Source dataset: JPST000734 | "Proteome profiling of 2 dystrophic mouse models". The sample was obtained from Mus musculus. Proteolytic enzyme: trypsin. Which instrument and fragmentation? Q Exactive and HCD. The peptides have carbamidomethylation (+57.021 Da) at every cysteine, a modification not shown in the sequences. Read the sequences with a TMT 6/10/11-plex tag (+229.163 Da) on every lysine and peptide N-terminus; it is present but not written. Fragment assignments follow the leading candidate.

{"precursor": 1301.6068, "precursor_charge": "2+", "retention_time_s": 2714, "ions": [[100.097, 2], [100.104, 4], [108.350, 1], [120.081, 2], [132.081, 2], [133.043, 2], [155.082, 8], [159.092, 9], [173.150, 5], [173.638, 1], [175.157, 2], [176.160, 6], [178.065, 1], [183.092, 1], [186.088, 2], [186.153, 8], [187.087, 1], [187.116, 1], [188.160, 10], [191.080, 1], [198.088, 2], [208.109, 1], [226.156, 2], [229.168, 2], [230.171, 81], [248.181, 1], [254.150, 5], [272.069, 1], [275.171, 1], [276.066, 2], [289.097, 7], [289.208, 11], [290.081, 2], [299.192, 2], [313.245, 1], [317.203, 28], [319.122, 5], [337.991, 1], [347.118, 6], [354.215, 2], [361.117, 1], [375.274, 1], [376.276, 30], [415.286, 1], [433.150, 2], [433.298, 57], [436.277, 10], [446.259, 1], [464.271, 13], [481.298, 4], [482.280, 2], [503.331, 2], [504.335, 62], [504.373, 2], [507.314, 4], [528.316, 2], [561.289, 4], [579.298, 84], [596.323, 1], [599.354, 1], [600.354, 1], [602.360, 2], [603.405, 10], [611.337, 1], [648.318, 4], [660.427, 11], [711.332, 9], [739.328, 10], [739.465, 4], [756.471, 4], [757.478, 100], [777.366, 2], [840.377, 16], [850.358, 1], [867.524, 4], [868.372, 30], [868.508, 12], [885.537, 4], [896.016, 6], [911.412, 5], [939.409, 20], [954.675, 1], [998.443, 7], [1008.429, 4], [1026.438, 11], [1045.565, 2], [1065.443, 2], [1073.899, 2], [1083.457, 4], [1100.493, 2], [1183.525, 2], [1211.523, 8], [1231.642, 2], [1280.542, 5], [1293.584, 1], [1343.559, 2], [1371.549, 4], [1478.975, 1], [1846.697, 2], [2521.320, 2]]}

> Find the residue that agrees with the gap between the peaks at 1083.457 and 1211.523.
It works out to 128.066, which fits glutamine (Q) (residue mass 128.059).

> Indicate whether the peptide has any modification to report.
No, none to report.

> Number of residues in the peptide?
Residues: 19.

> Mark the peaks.
immonium F 120.08
immonium C(cam) 133.04
PG internal 155.08
immonium W 159.09
GQ internal 186.09
whole tag 230.17
PGV internal 254.15
CE-H2O internal 272.07
DC internal 276.07
QC internal 289.10
a1 289.21
CE internal 290.08
b1 317.20
CW-CO internal 319.12
CW internal 347.12
CEA internal 361.12
y1 376.28
y2-H2O 415.29
SGQC internal 433.15
y2 433.30
a2 436.28
b2-H2O 446.26
b2 464.27
y3 504.34
b3-H2O 561.29
b3 579.30
y4 603.41
y5 660.43
a4 711.33
b4 739.33
y6 757.48
a5 840.38
b5-H2O 850.36
b5 868.37
y7-NH3 868.51
y7 885.54
a6 911.41
b6 939.41
a7 998.44
b7-H2O 1008.43
b7 1026.44
y8 1045.57
b8-H2O 1065.44
b8 1083.46
a9 1183.53
b9 1211.52
y9 1231.64
a10 1343.56
b10 1371.55

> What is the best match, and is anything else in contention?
{"SFDCEASGQCWCQPGVAGK": "very strong, 99%"}

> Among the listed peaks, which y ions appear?
y1, y2, y3, y4, y5, y6, y7, y8 and y9.

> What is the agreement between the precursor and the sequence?
The theoretical m/z is 1301.5981, which gives an error of +6.7 ppm.

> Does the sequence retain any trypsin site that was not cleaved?
None were missed.